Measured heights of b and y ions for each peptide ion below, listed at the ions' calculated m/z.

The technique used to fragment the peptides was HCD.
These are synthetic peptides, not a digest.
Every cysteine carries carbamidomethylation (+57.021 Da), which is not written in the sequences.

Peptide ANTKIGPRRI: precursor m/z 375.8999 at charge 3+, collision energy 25
186.087	11	b2
287.135	1	b3
299.693	7	y5²⁺
356.235	15	y6²⁺
420.282	25	y7²⁺
470.806	100	y8²⁺
527.828	40	y9²⁺

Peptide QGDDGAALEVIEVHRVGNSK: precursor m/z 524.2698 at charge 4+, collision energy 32
147.113	8	y1
186.087	1	b2
234.145	5	y2
301.114	5	b3
330.693	2	y6²⁺
380.216	6	y10³⁺
399.222	12	y7²⁺
405.209	7	y4
413.239	4	y11³⁺
416.141	8	b4
448.757	26	y8²⁺
473.163	5	b5
493.947	3	y13³⁺
504.278	24	y5
513.278	46	y9²⁺
517.626	2	y14³⁺
544.200	16	b6
569.820	91	y10²⁺
615.237	34	b7
619.354	89	y11²⁺
660.379	13	y6
683.875	100	y12²⁺
728.321	7	b8
740.418	25	y13²⁺
775.936	11	y14²⁺
797.438	26	y7
857.364	6	b9
896.506	14	y8
1025.549	19	y9
1138.633	7	y10
1237.701	1	y11

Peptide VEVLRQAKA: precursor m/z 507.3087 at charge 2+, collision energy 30
218.150	21	y2
229.118	100	b2
328.187	26	b3
393.253	56	y7²⁺
441.271	11	b4
457.775	35	y8²⁺
462.785	12	b8²⁺
597.372	27	b5
686.431	36	y6
725.430	11	b6
785.499	75	y7
796.468	65	b7
914.542	30	y8

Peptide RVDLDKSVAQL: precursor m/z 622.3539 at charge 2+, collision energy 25
132.102	4	y1
260.160	39	y2
331.198	25	y3
371.204	21	b3
430.266	4	y4
457.259	6	b8²⁺
484.288	9	b4
492.777	12	b9²⁺
517.298	8	y5
556.807	100	b10²⁺
599.315	29	b5
645.393	15	y6
727.410	22	b6
814.442	10	b7
873.504	12	y8
913.510	49	b8
984.547	64	b9

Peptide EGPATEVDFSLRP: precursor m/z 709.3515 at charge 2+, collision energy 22
116.071	17	y1
187.071	2	b2
272.172	22	y2
284.124	5	b3
355.161	13	b4
385.256	9	y3
456.209	15	b5
472.288	27	y4
532.275	3	y9²⁺
585.251	12	b6
616.320	81	y11²⁺
619.356	19	y5
644.830	9	y12²⁺
651.820	100	b12²⁺
684.320	12	b7
734.383	52	y6
799.347	6	b8
833.452	43	y7
946.415	6	b9
962.494	59	y8
1033.447	2	b10
1063.542	39	y9
1134.579	5	y10
1146.531	3	b11
1231.632	1	y11
1302.632	3	b12

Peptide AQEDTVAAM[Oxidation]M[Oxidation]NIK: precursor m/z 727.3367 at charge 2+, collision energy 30
147.113	10	y1
200.103	90	b2
260.197	3	y2
329.146	20	b3
374.240	5	y3
444.173	12	b4
521.275	10	y4
545.220	13	b5
644.289	8	b6
668.311	21	y5
691.818	1	y12²⁺
715.326	4	b7
739.348	46	y6
810.385	100	y7
909.453	33	y8
1010.501	20	y9
1125.528	26	y10
1254.570	36	y11

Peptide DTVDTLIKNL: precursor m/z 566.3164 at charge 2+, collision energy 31
132.102	15	y1
217.082	91	b2
246.145	29	y2
316.150	21	b3
351.231	2	y6²⁺
374.240	100	y3
431.177	14	b4
458.279	3	y8²⁺
487.324	49	y4
532.225	16	b5
600.408	20	y5
645.309	21	b6
701.456	34	y6
758.393	12	b7
816.483	73	y7
886.488	3	b8
915.551	27	y8
1000.531	13	b9

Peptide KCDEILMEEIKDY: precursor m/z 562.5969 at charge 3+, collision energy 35
182.081	41	y1
267.105	2	b4²⁺
289.133	5	b2
297.108	9	y2
323.647	1	b5²⁺
380.189	2	b6²⁺
404.160	9	b3
425.203	64	y3
464.210	2	y7²⁺
533.202	33	b4
538.287	26	y4
631.294	3	b10²⁺
646.286	100	b5
667.330	17	y5
752.855	2	b12²⁺
759.371	64	b6
779.344	4	y12²⁺
796.372	30	y6
890.411	10	b7
927.413	13	y7
1019.454	2	b8

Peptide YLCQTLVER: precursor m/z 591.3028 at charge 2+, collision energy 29
175.119	8	y1
277.155	22	b2
304.162	10	y2
403.230	13	y3
437.185	10	b3
453.229	33	y7²⁺
509.771	7	y8²⁺
516.314	14	y4
617.362	34	y5
666.292	1	b5
745.420	38	y6
905.451	100	y7
1018.535	9	y8

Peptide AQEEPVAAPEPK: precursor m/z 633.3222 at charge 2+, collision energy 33
147.113	2	y1
200.103	56	b2
244.166	39	y2
329.146	24	b3
373.208	1	y3
404.732	10	y8²⁺
458.188	6	b4
470.261	54	y4
541.298	22	y5
612.335	24	y6
711.404	7	y7
808.456	100	y8
937.499	17	y9
1066.542	34	y10

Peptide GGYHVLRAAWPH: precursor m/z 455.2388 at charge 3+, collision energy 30
115.050	9	b2
156.077	100	y1
253.130	70	y2
369.196	4	y6²⁺
392.217	16	b7²⁺
415.172	18	b4
425.738	26	y7²⁺
427.735	17	b8²⁺
439.209	4	y3
463.254	43	b9²⁺
475.272	82	y8²⁺
514.241	9	b5
543.801	72	y9²⁺
556.293	38	b10²⁺
604.820	13	b11²⁺
625.333	9	y10²⁺
627.325	6	b6
850.468	9	y7
925.500	23	b9
949.537	6	y8
1111.580	9	b10

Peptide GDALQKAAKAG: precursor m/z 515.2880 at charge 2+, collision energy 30
147.076	38	y2
173.056	17	b2
244.093	100	b3
275.171	29	y3
337.203	7	y7²⁺
346.208	15	y4
357.177	30	b4
393.745	26	y8²⁺
417.246	29	y5
429.264	90	y9²⁺
442.253	10	b9²⁺
477.772	77	b10²⁺
485.235	17	b5
486.777	20	y10²⁺
545.341	48	y6
613.330	4	b6
673.399	59	y7
684.367	25	b7
755.405	48	b8
786.483	18	y8
857.520	9	y9
883.500	8	b9

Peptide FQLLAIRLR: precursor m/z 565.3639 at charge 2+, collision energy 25
175.119	73	y1
276.134	100	b2
288.203	17	y2
371.258	9	y6²⁺
389.218	55	b3
427.800	29	y7²⁺
444.304	8	y3
491.830	18	y8²⁺
502.302	9	b4
557.388	9	y4
573.340	8	b5
628.425	31	y5
741.509	20	y6
842.525	18	b7
854.593	37	y7
955.609	53	b8